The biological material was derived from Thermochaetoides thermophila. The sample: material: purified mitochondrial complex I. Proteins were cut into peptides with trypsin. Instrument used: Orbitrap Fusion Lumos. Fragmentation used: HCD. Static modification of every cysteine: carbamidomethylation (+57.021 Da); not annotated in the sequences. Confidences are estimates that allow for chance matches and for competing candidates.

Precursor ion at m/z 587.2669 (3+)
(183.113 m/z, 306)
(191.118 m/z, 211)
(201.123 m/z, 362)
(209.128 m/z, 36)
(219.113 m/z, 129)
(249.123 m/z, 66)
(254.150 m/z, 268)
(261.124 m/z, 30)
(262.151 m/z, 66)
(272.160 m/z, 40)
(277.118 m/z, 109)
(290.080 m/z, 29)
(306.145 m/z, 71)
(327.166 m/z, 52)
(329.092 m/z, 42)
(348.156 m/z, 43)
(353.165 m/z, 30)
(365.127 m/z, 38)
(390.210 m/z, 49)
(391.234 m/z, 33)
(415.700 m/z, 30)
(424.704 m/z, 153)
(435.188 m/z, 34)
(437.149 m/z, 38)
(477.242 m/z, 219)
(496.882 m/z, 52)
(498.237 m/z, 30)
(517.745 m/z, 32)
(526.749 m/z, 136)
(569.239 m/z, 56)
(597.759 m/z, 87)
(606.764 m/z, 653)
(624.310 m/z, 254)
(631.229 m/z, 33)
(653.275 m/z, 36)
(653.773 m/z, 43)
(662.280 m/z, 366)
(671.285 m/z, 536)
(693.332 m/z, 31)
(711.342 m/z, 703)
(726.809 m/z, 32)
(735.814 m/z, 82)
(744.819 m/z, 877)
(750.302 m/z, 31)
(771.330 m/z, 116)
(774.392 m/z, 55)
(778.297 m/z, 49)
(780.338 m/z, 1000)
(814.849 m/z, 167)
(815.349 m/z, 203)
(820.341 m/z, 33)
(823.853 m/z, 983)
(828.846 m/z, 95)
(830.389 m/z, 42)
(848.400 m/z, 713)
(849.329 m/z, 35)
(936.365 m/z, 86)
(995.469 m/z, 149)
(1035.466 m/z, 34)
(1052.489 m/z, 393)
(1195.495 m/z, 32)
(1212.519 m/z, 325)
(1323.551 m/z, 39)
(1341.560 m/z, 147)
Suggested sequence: LSAFECGFHSFSQSR 99%
Modifications: only the fixed ones
Formula: C77H110N22O24S
Calculated mass: 1758.7784 Da
Mass error: +0.3 ppm
Intensity explained: 93%
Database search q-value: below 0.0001
From protein: NADH-ubiquinone oxidoreductase chain 3 (CTHT_m000280, G1DJ99)
Residues: 35-49
Taxon: Chaetomium thermophilum
Neutral mass: 1758.779 Da
Stretches of unproven order: S14-R15
Fragment ions:
- b2-H2O, 183.113
- AF-CO internal, 191.118
- b2, 201.123
- AF internal, 219.113
- FE-CO internal, 249.123
- b3-H2O, 254.150
- y2, 262.151
- b3, 272.160
- FE internal, 277.118
- EC internal, 290.080
- SAF internal, 306.145
- AFE internal, 348.156
- CGF internal, 365.127
- y3, 390.210
- y7-H2O++, 415.700
- y7++, 424.704
- SAFE internal, 435.188
- FEC internal, 437.149
- y4, 477.242
- y12+++, 496.882
- y8++, 498.237
- y9-H2O++, 517.745
- y9++, 526.749
- y10-H2O++, 597.759
- y10++, 606.764
- y5, 624.310
- y11-H2O++, 662.280
- y11++, 671.285
- y6-H2O, 693.332
- y6, 711.342
- y12-H2O++, 735.814
- y12++, 744.819
- y13-H2O++, 771.330
- y13++, 780.338
- y14-H2O++, 814.849
- y14-NH3++, 815.349
- y14++, 823.853
- y7-H2O, 830.389
- y7, 848.400
- y8, 995.469
- y9-NH3, 1035.466
- y9, 1052.489
- y10-NH3, 1195.495
- y10, 1212.519
- y11-H2O, 1323.551
- y11, 1341.560